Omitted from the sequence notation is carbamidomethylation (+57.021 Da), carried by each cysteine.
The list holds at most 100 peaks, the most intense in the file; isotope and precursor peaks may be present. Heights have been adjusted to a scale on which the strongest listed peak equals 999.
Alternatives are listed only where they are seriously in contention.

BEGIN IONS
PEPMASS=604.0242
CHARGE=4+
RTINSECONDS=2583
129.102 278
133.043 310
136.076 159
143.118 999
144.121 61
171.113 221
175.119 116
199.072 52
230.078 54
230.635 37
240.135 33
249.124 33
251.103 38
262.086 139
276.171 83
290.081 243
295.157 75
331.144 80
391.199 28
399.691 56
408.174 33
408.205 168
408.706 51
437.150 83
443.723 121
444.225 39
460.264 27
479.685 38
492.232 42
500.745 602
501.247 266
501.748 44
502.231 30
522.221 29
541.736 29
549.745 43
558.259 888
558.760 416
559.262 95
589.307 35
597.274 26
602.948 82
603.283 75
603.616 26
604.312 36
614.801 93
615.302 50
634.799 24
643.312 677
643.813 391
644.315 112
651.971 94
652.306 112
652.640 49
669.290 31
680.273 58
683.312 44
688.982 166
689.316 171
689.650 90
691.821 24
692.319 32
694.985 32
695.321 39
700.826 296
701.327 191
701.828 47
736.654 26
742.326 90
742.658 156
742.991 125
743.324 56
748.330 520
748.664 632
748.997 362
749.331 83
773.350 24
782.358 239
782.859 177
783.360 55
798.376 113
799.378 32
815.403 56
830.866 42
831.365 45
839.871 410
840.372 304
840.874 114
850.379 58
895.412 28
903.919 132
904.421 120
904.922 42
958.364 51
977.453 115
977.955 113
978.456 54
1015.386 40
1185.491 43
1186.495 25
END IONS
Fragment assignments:
ion	m/z
y(1)	175.119
y(3)	460.264
y(3)^2	230.635
y(4)	589.307
y(4)^2	295.157
y(6)	815.403
y(6)^2	408.205
y(7)^2	443.723
y(8)^2	500.745
y(9)^2	558.259
y(10)^2	614.801
y(11)^2	643.312
y(12)^2	700.826
y(13)^2	782.358
y(14)^2	839.871
y(15)^2	903.919
y(16)^2	977.453
y(16)^3	651.971
y(17)^3	694.985
y(18)^3	748.330
b(2)	171.113
b(3)	331.144
b(7)	850.379
b(10)	1185.491
y(6)-17	798.376
y(6)-17^2	399.691
y(8)-17^2	492.232
y(9)-17^2	549.745
y(11)-17^2	634.799
y(12)-18^2	691.821
y(12)-17^2	692.319
y(13)-18^2	773.350
y(14)-18^2	830.866
y(15)-17^2	895.412
a(2)	143.118
int. DN	230.078
int. CE-28	262.086
int. FK	276.171
int. CE	290.081
int. FKD	391.199
int. CEF	437.150
int. KDYD	522.221
imm. C(cam)	133.043
imm. Y	136.076
a(2) M+1	144.121
y(6)^2 M+1	408.706
y(7)^2 M+1	444.225
y(8)^2 M+1	501.247
y(8)^2 M+2	501.748
y(9)^2 M+1	558.760
y(9)^2 M+2	559.262
y(10)^2 M+1	615.302
y(11)^2 M+1	643.813
y(11)^2 M+2	644.315
y(16)^3 M+1	652.306
y(16)^3 M+2	652.640
y(17)^3 M+1	695.321
y(12)^2 M+1	701.327
y(12)^2 M+2	701.828
y(18)^3 M+1	748.664
y(18)^3 M+2	748.997
y(18)^3 M+3	749.331
y(13)^2 M+1	782.859
y(13)^2 M+2	783.360
y(6)-17 M+1	799.378
y(14)-18^2 M+1	831.365
y(14)^2 M+1	840.372
y(14)^2 M+2	840.874
y(15)^2 M+1	904.421
y(15)^2 M+2	904.922
y(16)^2 M+1	977.955
y(16)^2 M+2	978.456
b(10) M+1	1186.495
Putative peptide: GLCEFKDYDGIDNAPEERER
Probability correct: 0.99
Monoisotopic mass: 2412.0652 Da
Intensity explained: 86%
Bonds covered: 16 of 19
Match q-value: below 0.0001
Protein match: Elongation factor Tu (tuf, A0AA86DX87)
Measured neutral mass: 2412.068 Da

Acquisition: Species in the dataset: Sulfurospirillum multivorans and Sulfurospirillum cavolei NBRC 109482. Recorded for this sample: material: cells; extract: crude extract, short SDS gel cleanup. Proteins were digested with trypsin. Run on Orbitrap Fusion, fragmented with HCD.